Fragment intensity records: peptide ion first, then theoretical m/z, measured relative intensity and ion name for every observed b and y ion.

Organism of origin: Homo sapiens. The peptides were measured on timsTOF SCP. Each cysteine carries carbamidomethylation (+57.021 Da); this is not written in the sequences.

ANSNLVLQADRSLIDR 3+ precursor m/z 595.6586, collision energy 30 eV
```text
[273.119,82] (b3)
[380.227,57] (y6++)
[387.162,56] (b4)
[403.230,49] (y3)
[437.741,87] (y7++)
[500.246,63] (b5)
[537.289,100] (y9++)
[593.831,81] (y10++)
[599.315,38] (b6)
[643.365,78] (y11++)
[699.907,54] (y12++)
[712.399,81] (b7)
[756.928,53] (y13++)
[800.444,74] (y14++)
[857.466,93] (y15++)
[1026.521,36] (b10)
[1182.623,8] (b11)
```

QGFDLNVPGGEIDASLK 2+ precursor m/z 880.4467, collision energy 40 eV
```text
[260.197,65] (y2)
[333.156,61] (b3)
[347.229,100] (y3)
[418.266,64] (y4)
[448.183,36] (b4)
[533.293,43] (y5)
[561.267,34] (b5)
[646.377,34] (y6)
[675.310,49] (b6)
[774.378,40] (b7)
[871.431,56] (b8)
[889.463,13] (y9)
[986.515,44] (y10)
[1199.627,28] (y12)
[1427.738,6] (y14)
```

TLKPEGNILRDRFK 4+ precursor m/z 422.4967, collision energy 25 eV
```text
[559.825,65] (y9++)
[565.309,100] (y4)
[624.346,17] (y10++)
[672.873,88] (y11++)
[740.394,66] (b7)
```

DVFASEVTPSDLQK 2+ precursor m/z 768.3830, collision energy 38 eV
```text
[275.171,82] (y2)
[362.171,53] (b3)
[388.255,41] (y3)
[433.208,64] (b4)
[503.282,38] (y4)
[520.240,30] (b5)
[590.314,41] (y5)
[649.283,35] (b6)
[687.367,100] (y6)
[748.351,43] (b7)
[788.415,91] (y7)
[849.399,28] (b8)
[887.483,22] (y8)
[1016.526,20] (y9)
[1103.558,12] (y10)
[1174.595,19] (y11)
```

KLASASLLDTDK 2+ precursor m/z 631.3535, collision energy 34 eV
```text
[262.140,100] (y2)
[363.187,42] (y3)
[471.293,57] (b5)
[478.214,66] (y4)
[591.298,53] (y5)
[671.409,60] (b7)
[791.415,57] (y7)
[862.452,12] (y8)
[949.484,22] (y9)
[1020.521,38] (y10)
[1133.605,36] (y11)
```

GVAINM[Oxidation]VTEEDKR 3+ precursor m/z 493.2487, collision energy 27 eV
```text
[228.134,4] (b3)
[303.214,26] (y2)
[389.190,44] (y6++)
[418.241,35] (y3)
[438.725,40] (y7++)
[512.242,45] (y8++)
[547.283,24] (y4)
[569.264,71] (y9++)
[625.806,50] (y10++)
[652.314,22] (b12++)
[661.324,100] (y11++)
[676.326,55] (y5)
[777.374,48] (y6)
[876.442,19] (y7)
[1023.478,17] (y8)
```

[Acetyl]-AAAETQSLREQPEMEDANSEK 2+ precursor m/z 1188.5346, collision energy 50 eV
```text
[363.187,100] (y3)
[477.230,86] (y4)
[486.219,77] (b5)
[548.267,91] (y5)
[970.495,71] (b9)
[1099.538,48] (b10)
[1149.473,63] (y10)
[1324.649,9] (b12)
```